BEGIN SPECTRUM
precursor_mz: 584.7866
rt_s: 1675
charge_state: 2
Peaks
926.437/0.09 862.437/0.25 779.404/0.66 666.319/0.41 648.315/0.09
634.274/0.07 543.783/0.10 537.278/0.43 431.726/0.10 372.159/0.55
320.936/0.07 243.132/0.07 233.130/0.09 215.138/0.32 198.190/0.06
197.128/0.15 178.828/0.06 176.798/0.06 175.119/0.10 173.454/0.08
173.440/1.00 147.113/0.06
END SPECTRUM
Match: EIM[Oxidation]LETNFR, probability 99%
Modifications: oxidation on M3
Precursor error: -0.7 ppm
Intensity explained: 61%
Backbone bonds with an ion: 5 of 8
Protein's organism: Clostridioides difficile
Neutral mass: 1167.559 Da
Order not shown by the fragments: E1-I2, T6-F8
Fragment matches: 175.119 = y1+; 537.278 = y4+; 666.319 = y5+; 779.404 = y6+; 926.437 = y7+; 243.132 = b2+; 648.315 = y5-H2O+; 862.437 = y7-CH4SO+; 372.159 = b3-H2O+; 215.138 = a2+

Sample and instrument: Derived from Clostridioides difficile 630. Sample conditions: strain: 630; material: cell lysate; extract: RNA-bait pull-down eluate (streptavidin beads). The enzyme used for digestion was trypsin. The instrument was Orbitrap Fusion, and the fragmentation method was HCD.